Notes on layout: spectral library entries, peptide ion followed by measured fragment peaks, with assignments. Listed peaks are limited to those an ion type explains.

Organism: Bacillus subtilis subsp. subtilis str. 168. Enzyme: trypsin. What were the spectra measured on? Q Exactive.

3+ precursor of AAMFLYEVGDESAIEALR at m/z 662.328
102.0555 <24>(Imm-E) 104.0533 <50>(Imm-M) 115.0870 <14>(a2) 120.0813 <32>(Imm-F) 131.0818 <8>(internal SA-CO) 136.0761 <40>(Imm-Y)
143.0818 <13>(b2) 145.0620 <5>(internal GD-CO) 157.1336 <10>(internal AI-CO) 158.0923 <6>(y1-NH3) 159.0776 <4>(internal SA) 173.0557 <9>(internal GD)
175.1192 <42>(y1) 185.1286 <10>(internal AI) 215.1410 <6>(internal IE-CO) 217.0822 <8>(internal ES) 233.1644 <8>(internal FL-CO) 243.1347 <9>(internal IE)
249.1603 <10>(internal LY-CO) 251.1220 <12>(internal MF-CO) 261.1601 <11>(internal FL) 265.1183 <15>(internal YE-CO) 274.1229 <32>(b3) 277.1557 <11>(internal LY)
279.1168 <9>(internal MF) 288.2039 <10>(y2) 293.1141 <34>(internal YE) 302.0979 <7>(internal GDE) 314.1715 <5>(internal AIE) 350.1545 <4>(internal AMF)
359.2422 <53>(y3) 393.1968 <15>(a4) 401.1649 <6>(internal EVGD) 406.1999 <6>(internal LYE) 421.1903 <10>(b4) 463.2350 <5>(internal AMFL)
488.2820 <100>(y4) 506.2836 <7>(a5) 534.2717 <10>(b5) 601.3673 <84>(y5) 672.4052 <57>(y6) 697.3398 <6>(b6)
759.4357 <67>(y7) 826.3829 <7>(b7) 888.4746 <21>(y8) 1003.5018 <9>(y9) 1060.5269 <54>(y10) 1159.6010 <9>(y11)
P(correct): 0.99

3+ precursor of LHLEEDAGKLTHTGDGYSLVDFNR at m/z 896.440
110.0716 <13>(Imm-H) 175.1191 <4>(y1) 186.1239 <1>(internal GK) 223.1556 <21>(a2) 239.1141 <2>(internal TH) 243.1347 <1>(internal LE)
251.1505 <100>(b2) 289.1600 <1>(y2) 346.2251 <2>(b3-H2O) 364.2342 <27>(b3) 370.2453 <1>(internal AGKL) 380.1927 <1>(internal HLE)
436.2307 <16>(y3) 493.2772 <4>(b4) 551.2569 <4>(y4) 622.3203 <2>(b5) 650.3240 <4>(y5) 672.8445 <2>(b12²⁺)
731.8417 <1>(y13-H2O²⁺) 737.3453 <3>(b6) 763.4088 <1>(y6) 808.3862 <2>(b7) 850.4399 <7>(y7) 966.9771 <2>(y18-H2O²⁺)
993.5004 <1>(b9) 1013.5022 <2>(y8) 1070.5266 <11>(y9) 1089.0234 <1>(y20-H2O²⁺) 1162.5505 <8>(y21²⁺) 1242.5764 <17>(y11)
1343.6283 <16>(y12) 1480.6772 <9>(y13) 1581.7301 <5>(y14) 1617.7791 <3>(b15) 1694.7950 <1>(y15) 1879.9333 <3>(y17)
1950.9611 <9>(y18) 2065.9873 <5>(y19) 2195.0276 <5>(y20) 2306.0442 <8>(y21-H2O) 2419.1372 <9>(y22-H2O) 2556.2212 <4>(y23-H2O)
2574.2263 <18>(y23) 2687.3010 <49>(parent)
P(correct): 0.99

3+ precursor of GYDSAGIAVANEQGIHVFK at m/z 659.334
120.0810 <17>(Imm-F) 129.1028 <7>(y1-H2O) 130.0860 <6>(y1-NH3) 136.0760 <77>(Imm-Y) 143.1180 <17>(internal GI-CO) 147.1130 <12>(y1)
157.1333 <6>(internal IA-CO) 159.0758 <4>(internal SA) 171.1128 <22>(internal GI) 185.1280 <5>(internal IA) 186.0872 <3>(internal AN) 193.0974 <100>(a2)
197.1290 <3>(y3²⁺) 203.0664 <3>(internal DS) 216.0961 <5>(internal SAG) 221.0930 <22>(b2) 242.1495 <16>(internal AGI) 294.1815 <10>(y2)
331.1237 <14>(internal DSAG) 336.1191 <10>(b3) 393.2503 <4>(y3) 530.3075 <6>(y4) 700.4097 <8>(y6) 1071.5511 <9>(y9)
1142.6022 <28>(y10) 1241.6649 <6>(y11) 1312.7076 <5>(y12)
P(correct): 0.99